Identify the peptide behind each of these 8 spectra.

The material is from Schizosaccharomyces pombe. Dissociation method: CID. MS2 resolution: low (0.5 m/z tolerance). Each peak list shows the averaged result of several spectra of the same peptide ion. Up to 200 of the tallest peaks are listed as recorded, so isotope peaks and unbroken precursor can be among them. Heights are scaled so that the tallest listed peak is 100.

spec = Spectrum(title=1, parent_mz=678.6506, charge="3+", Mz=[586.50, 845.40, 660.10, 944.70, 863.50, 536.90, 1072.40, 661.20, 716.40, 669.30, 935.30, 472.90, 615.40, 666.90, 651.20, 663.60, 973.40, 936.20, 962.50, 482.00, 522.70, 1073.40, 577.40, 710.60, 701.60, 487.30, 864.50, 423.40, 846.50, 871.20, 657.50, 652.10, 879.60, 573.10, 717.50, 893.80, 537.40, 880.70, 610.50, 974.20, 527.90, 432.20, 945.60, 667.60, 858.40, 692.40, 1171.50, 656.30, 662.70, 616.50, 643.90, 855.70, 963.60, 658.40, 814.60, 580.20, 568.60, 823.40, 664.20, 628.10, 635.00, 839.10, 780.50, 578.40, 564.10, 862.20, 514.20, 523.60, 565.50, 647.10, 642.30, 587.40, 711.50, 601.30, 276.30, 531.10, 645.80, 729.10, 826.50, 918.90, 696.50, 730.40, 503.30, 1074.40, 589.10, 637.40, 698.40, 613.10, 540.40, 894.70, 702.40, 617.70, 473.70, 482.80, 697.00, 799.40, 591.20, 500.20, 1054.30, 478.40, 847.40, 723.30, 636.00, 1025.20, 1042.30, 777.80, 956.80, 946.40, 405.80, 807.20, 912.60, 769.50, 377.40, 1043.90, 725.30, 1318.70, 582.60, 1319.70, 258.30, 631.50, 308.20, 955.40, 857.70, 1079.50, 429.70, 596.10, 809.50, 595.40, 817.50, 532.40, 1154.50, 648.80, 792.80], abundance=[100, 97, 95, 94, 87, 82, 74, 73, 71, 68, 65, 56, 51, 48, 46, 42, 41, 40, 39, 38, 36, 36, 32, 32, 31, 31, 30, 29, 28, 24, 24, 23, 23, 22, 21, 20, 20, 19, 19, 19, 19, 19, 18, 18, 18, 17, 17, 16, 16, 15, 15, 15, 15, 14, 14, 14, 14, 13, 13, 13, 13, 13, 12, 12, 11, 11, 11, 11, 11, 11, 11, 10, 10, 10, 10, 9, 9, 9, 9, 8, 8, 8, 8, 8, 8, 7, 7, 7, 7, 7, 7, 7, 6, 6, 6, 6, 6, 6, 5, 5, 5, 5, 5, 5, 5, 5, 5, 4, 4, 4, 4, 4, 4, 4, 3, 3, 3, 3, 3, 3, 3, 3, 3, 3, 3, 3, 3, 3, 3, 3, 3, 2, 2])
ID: VHEDTFEDVVM(ox)TPELEK
Certainty: 0.99
Elemental formula: C88H136N20O33S
Taxon: Schizosaccharomyces pombe
Order not fixed by the main ion series: V1-E7, P13-E14
Matched peaks: 586.50 -> b10++, 660.10 -> b11++, 944.70 -> b16++, 863.50 -> y7, 536.90 -> b9++, 1072.40 -> b9, 716.40 -> y6, 615.40 -> y5, 973.40 -> b8, 962.50 -> y8, 482.00 -> y8++, 1073.40 -> b9 isotope, 577.40 -> b10-H2O++, 710.60 -> b12++, 487.30 -> b8++, 864.50 -> y7 isotope, 717.50 -> y6 isotope, 527.90 -> b9-H2O++, 432.20 -> y7++, 858.40 -> b7, 1171.50 -> b10, 616.50 -> y5 isotope, 963.60 -> y8 isotope, 814.60 -> b14-H2O++, 823.40 -> b14++, 276.30 -> y2, 698.40 -> y6-H2O, 1318.70 -> b11, 1319.70 -> b11 isotope, 308.20 -> y5++, 955.40 -> b8-H2O, 429.70 -> b7++

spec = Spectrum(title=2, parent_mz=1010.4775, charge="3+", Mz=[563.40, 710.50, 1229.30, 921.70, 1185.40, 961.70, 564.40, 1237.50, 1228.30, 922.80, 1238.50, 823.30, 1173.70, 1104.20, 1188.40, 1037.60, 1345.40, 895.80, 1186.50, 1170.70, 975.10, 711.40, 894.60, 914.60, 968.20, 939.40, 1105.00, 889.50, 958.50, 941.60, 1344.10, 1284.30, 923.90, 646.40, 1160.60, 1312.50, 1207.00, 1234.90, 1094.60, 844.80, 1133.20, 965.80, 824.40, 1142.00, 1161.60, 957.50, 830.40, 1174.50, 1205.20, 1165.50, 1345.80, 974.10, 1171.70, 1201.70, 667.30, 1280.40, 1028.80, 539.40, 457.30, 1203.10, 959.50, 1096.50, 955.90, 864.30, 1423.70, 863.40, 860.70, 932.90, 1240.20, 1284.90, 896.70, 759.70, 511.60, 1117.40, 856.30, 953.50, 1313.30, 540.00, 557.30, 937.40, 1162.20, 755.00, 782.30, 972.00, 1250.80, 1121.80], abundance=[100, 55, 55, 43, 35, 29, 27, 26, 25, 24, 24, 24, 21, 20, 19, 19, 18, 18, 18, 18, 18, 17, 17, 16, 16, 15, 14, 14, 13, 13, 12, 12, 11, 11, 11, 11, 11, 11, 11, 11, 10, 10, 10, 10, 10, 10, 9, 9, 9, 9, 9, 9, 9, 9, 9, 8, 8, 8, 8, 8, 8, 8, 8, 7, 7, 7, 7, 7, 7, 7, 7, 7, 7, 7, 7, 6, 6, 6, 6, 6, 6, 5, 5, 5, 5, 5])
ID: WGVNVQC(cam)LSGSPANM(ox)QVYQAIM(ox)PPHGR
Certainty: 0.99
Elemental formula: C130H201N39O39S3
Taxon: Schizosaccharomyces pombe
Order not fixed by the main ion series: W1-V3, C7-L8, S9-S11, P12-V17, Y18-Q19, P23-R27
Matched peaks: 563.40 -> y5, 710.50 -> y6, 921.70 -> y16++, 1185.40 -> y10, 564.40 -> y5 isotope, 1237.50 -> y22++, 823.30 -> y7, 1173.70 -> y21++, 1104.20 -> b20++, 1188.40 -> b11, 1186.50 -> y10 isotope, 711.40 -> y6 isotope, 894.60 -> y8, 939.40 -> b8-H2O, 1344.10 -> y24++, 1160.60 -> b21++ or a11, 824.40 -> y7 isotope, 957.50 -> b8, 667.30 -> b6-NH3, 457.30 -> b4, 955.90 -> y17-H2O++

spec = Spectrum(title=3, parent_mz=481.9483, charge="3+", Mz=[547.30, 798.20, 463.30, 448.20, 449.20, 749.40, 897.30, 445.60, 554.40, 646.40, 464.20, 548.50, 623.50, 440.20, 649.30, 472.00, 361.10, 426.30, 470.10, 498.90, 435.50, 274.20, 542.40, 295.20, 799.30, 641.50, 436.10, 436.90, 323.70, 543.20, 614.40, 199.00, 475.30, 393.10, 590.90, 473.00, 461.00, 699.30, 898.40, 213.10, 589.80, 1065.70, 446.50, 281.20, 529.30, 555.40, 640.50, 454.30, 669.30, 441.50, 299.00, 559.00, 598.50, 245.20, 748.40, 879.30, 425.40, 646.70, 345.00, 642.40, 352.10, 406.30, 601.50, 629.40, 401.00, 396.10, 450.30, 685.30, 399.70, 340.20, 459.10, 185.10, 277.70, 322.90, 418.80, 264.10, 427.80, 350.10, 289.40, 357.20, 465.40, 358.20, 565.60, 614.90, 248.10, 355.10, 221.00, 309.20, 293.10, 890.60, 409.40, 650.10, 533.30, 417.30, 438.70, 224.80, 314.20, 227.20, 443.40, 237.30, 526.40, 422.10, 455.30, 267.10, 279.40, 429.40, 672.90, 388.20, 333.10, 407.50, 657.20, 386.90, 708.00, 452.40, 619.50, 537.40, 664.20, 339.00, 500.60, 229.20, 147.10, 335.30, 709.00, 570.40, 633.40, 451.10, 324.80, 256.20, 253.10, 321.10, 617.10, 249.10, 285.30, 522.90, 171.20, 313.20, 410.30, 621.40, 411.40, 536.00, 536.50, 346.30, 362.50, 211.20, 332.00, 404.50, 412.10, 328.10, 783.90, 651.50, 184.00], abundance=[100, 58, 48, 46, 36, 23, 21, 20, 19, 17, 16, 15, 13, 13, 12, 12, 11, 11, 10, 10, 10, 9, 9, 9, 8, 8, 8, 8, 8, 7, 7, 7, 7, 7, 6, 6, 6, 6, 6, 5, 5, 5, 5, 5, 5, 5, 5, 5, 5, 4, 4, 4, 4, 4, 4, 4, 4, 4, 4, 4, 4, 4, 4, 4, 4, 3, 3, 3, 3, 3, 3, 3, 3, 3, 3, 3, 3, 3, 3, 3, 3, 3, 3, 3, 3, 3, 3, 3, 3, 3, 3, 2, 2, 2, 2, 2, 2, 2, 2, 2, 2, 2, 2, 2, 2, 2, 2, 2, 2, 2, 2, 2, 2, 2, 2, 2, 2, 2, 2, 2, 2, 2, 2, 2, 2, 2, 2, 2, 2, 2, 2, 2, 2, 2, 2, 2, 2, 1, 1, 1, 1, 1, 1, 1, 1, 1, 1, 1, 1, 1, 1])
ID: VVELIDEVVSLTK
Certainty: 0.99
Elemental formula: C65H114N14O22
Taxon: Schizosaccharomyces pombe
Order not fixed by the main ion series: E3-I5
Matched peaks: 547.30 -> y5, 798.20 -> b7, 448.20 -> y4, 897.30 -> b8, 445.60 -> y8++, 554.40 -> b5, 646.40 -> y6, 623.50 -> y11++, 440.20 -> b8-H2O++, 649.30 -> b12++, 361.10 -> y3, 498.90 -> b9++, 274.20 -> y5++, 542.40 -> b10++, 799.30 -> b7 isotope, 199.00 -> b2, 898.40 -> b8 isotope, 555.40 -> b5 isotope, 669.30 -> b6, 248.10 -> y2

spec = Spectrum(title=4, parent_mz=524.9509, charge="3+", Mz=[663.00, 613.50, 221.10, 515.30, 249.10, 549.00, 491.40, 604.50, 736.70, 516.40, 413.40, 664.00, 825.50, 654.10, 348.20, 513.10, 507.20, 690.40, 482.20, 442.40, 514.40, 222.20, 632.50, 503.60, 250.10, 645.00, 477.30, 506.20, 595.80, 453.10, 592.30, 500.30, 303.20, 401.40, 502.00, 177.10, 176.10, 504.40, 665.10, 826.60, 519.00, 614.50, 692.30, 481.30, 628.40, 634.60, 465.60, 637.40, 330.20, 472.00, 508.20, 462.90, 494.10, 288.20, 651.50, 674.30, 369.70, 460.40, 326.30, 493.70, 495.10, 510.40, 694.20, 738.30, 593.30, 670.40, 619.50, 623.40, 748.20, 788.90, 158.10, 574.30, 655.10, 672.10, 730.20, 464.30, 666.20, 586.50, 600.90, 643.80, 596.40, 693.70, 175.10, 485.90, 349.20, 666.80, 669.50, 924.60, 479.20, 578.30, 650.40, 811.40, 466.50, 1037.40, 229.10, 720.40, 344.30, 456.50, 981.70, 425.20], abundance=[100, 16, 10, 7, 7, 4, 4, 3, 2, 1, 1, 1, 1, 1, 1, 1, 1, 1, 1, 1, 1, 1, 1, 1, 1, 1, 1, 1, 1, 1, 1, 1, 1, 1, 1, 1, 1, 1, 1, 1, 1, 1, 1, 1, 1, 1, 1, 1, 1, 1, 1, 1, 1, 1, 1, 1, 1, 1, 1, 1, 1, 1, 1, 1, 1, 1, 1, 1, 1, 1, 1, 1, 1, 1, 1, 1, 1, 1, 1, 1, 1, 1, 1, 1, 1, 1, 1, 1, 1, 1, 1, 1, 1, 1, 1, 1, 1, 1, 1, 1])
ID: TFVEDGVSSHLIIR
Certainty: 0.90
Elemental formula: C70H113N19O22
Taxon: Schizosaccharomyces pombe
Order not fixed by the main ion series: T1-F2, D5-R14
Matched peaks: 663.00 -> y12++, 613.50 -> y11++, 221.10 -> a2, 249.10 -> b2, 549.00 -> y10++, 604.50 -> y11-H2O++

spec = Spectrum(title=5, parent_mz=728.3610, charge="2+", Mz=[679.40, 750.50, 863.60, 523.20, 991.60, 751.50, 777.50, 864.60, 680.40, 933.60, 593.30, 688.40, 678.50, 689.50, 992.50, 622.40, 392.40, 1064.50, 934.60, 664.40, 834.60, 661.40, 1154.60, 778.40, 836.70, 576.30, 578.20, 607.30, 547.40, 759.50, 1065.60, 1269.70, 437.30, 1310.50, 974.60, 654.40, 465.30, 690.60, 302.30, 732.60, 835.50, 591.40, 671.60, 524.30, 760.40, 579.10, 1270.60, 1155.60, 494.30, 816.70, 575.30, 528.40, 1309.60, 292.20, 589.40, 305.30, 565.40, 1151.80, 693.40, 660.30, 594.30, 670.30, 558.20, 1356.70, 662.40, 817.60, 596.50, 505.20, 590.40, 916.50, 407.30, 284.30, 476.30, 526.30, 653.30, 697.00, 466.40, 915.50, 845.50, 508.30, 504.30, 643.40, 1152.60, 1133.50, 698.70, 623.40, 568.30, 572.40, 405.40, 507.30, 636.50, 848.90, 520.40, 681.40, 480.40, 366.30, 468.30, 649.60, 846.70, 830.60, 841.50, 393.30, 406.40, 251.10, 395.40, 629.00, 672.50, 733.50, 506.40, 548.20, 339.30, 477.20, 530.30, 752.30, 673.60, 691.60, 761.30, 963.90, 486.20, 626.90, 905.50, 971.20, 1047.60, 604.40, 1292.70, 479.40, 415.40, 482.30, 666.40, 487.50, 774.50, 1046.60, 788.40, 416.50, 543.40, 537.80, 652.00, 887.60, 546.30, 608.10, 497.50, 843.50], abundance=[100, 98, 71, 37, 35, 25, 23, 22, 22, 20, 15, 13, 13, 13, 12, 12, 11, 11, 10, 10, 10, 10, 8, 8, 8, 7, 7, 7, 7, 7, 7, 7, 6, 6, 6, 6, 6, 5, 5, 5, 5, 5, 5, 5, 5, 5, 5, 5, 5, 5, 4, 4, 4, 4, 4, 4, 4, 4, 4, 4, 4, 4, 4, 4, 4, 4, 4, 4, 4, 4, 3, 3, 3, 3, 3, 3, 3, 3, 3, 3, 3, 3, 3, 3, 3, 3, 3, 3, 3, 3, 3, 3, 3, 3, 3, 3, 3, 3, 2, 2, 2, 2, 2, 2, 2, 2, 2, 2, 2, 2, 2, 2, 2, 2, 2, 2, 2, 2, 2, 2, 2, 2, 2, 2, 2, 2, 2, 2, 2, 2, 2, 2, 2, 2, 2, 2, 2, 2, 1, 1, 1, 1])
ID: VSDYQIAGVMSGTK
Certainty: 0.99
Elemental formula: C62H102N16O22S
Taxon: Schizosaccharomyces pombe
Order not fixed by the main ion series: G12-T13
Matched peaks: 679.40 -> y7, 750.50 -> y8, 863.60 -> y9, 523.20 -> y5, 991.60 -> y10, 751.50 -> y8 isotope, 777.50 -> b7, 864.60 -> y9 isotope, 680.40 -> y7 isotope, 933.60 -> b9, 593.30 -> b5, 688.40 -> b6-H2O, 678.50 -> a6, 992.50 -> y10 isotope, 622.40 -> y6, 392.40 -> y4, 1064.50 -> b10, 934.60 -> b9 isotope, 834.60 -> b8, 661.40 -> y7-H2O, 1154.60 -> y11, 778.40 -> b7 isotope, 576.30 -> b5-NH3, 759.50 -> b7-H2O, 1065.60 -> b10 isotope, 1269.70 -> y12, 437.30 -> a4, 974.60 -> y10-NH3, 465.30 -> b4, 302.30 -> b3, 835.50 -> b8 isotope, 524.30 -> y5 isotope, 1270.60 -> y12 isotope, 1155.60 -> y11 isotope, 575.30 -> b5-H2O, 1309.60 -> b13, 305.30 -> y3, 565.40 -> a5, 594.30 -> b5 isotope, 1356.70 -> y13, 916.50 -> b9-NH3, 915.50 -> b9-H2O, 845.50 -> y9-H2O, 623.40 -> y6 isotope, 393.30 -> y4 isotope, 1047.60 -> b10-NH3

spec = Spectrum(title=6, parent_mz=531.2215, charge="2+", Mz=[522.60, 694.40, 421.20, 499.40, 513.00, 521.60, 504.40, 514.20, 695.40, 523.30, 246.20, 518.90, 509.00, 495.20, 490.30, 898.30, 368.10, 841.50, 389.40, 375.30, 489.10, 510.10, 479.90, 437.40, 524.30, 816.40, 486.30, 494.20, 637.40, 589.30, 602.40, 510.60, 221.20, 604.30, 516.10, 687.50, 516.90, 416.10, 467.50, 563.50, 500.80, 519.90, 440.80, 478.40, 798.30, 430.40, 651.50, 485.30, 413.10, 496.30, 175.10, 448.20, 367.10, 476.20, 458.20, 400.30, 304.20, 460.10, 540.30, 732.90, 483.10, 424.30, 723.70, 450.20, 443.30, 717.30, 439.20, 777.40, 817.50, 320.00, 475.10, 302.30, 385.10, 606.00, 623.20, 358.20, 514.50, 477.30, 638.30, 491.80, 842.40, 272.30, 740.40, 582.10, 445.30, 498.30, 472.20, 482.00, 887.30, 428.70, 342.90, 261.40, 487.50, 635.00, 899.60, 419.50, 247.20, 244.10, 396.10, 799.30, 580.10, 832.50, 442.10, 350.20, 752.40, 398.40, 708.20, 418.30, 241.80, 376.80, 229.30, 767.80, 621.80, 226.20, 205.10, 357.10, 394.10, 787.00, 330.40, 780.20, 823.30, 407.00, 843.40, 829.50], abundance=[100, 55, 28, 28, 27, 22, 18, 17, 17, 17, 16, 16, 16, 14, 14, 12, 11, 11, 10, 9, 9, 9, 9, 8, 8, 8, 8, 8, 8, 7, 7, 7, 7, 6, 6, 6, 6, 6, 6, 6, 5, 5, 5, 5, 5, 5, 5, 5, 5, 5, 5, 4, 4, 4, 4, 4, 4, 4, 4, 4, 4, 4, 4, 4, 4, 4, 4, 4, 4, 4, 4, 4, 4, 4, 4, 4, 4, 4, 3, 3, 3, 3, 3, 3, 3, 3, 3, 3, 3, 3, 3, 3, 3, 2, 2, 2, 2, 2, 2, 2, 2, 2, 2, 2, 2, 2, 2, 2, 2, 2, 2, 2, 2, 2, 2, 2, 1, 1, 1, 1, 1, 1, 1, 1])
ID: YGM(ox)GDFEAR
Certainty: 0.99
Elemental formula: C45H64N12O16S
Taxon: Schizosaccharomyces pombe
Order not fixed by the main ion series: none
Matched peaks: 522.60 -> parent-H2O++, 694.40 -> y6, 421.20 -> y7++, 504.40 -> y4-H2O, 695.40 -> y6 isotope, 246.20 -> y2, 898.30 -> y8, 368.10 -> b3, 841.50 -> y7, 375.30 -> y3, 816.40 -> b7, 637.40 -> y5, 221.20 -> b2, 175.10 -> y1, 540.30 -> b5, 817.50 -> b7 isotope, 638.30 -> y5 isotope, 842.40 -> y7 isotope, 887.30 -> b8, 350.20 -> b3-H2O

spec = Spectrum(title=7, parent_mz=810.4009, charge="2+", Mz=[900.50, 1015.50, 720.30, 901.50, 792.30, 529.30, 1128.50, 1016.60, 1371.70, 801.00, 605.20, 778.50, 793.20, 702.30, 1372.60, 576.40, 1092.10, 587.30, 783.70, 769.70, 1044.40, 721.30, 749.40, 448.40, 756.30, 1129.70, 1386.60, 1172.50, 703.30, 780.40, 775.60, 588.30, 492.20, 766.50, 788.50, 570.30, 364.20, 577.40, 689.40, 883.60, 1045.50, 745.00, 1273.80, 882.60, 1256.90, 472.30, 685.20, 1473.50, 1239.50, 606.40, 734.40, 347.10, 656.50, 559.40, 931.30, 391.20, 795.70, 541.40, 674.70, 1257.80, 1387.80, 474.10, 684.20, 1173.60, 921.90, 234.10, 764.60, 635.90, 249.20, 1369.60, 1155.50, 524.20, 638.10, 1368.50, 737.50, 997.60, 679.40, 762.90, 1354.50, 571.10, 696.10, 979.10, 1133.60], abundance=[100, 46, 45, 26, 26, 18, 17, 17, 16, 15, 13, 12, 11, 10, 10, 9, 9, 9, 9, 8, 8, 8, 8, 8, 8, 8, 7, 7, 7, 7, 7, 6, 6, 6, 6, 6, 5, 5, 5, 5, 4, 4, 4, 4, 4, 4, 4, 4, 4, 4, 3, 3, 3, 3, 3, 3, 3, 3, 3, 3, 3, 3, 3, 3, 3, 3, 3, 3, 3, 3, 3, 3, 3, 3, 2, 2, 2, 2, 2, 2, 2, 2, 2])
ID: TM(ox)DQLDPNLQTLSK
Certainty: 0.99
Elemental formula: C67H114N18O26S
Taxon: Schizosaccharomyces pombe
Order not fixed by the main ion series: T1-M2, P7-N8, T11-L12, S13-K14
Matched peaks: 900.50 -> y8, 1015.50 -> y9, 720.30 -> b6, 901.50 -> y8 isotope, 1128.50 -> y10, 1016.60 -> y9 isotope, 1371.70 -> y12, 605.20 -> b5, 702.30 -> b6-H2O, 1372.60 -> y12 isotope, 576.40 -> y5, 587.30 -> b5-H2O, 1044.40 -> b9, 721.30 -> b6 isotope, 448.40 -> y4, 1129.70 -> y10 isotope, 1386.60 -> b12, 1172.50 -> b10, 492.20 -> b4, 364.20 -> b3, 689.40 -> y6, 1045.50 -> b9 isotope, 931.30 -> b8, 474.10 -> b4-H2O, 1173.60 -> b10 isotope, 234.10 -> y2, 249.20 -> b2, 1369.60 -> b12-NH3, 1155.50 -> b10-NH3, 997.60 -> y9-H2O

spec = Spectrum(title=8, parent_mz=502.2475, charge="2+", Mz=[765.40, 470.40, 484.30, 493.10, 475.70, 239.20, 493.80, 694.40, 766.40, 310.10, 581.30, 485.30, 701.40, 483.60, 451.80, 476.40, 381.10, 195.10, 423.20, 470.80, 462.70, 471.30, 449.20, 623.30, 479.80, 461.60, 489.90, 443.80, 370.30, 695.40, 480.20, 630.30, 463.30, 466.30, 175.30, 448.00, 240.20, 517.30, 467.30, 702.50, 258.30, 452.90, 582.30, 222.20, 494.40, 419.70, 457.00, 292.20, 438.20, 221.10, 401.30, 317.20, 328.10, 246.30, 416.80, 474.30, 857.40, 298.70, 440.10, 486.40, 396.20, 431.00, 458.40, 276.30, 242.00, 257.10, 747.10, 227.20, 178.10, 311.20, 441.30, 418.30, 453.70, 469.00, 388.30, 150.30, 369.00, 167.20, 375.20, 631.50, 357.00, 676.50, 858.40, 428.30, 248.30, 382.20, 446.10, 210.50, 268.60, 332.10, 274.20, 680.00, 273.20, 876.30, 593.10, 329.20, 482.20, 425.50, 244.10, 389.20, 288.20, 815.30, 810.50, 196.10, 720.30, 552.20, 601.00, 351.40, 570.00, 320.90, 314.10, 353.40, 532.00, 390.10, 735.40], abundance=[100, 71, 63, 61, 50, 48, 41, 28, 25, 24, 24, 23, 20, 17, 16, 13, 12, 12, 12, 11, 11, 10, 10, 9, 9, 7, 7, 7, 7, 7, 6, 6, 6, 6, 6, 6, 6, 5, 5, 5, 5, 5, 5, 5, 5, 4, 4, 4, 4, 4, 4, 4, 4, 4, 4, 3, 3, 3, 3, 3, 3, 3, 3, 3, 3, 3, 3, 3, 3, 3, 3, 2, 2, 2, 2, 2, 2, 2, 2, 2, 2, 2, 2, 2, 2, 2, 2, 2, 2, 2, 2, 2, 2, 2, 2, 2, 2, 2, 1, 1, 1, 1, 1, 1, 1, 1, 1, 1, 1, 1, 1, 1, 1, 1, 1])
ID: THAIAESM(ox)K
Certainty: 0.99
Elemental formula: C41H70N12O15S
Taxon: Schizosaccharomyces pombe
Order not fixed by the main ion series: S7-M8
Matched peaks: 765.40 -> y7, 493.10 -> parent-H2O++, 239.20 -> b2, 694.40 -> y6, 766.40 -> y7 isotope, 310.10 -> b3, 581.30 -> y5, 451.80 -> y8++, 476.40 -> b5-H2O, 381.10 -> y3, 423.20 -> b4, 623.30 -> b6, 695.40 -> y6 isotope, 582.30 -> y5 isotope, 494.40 -> b5, 292.20 -> b3-H2O, 221.10 -> b2-H2O, 857.40 -> b8, 858.40 -> b8 isotope, 382.20 -> y3 isotope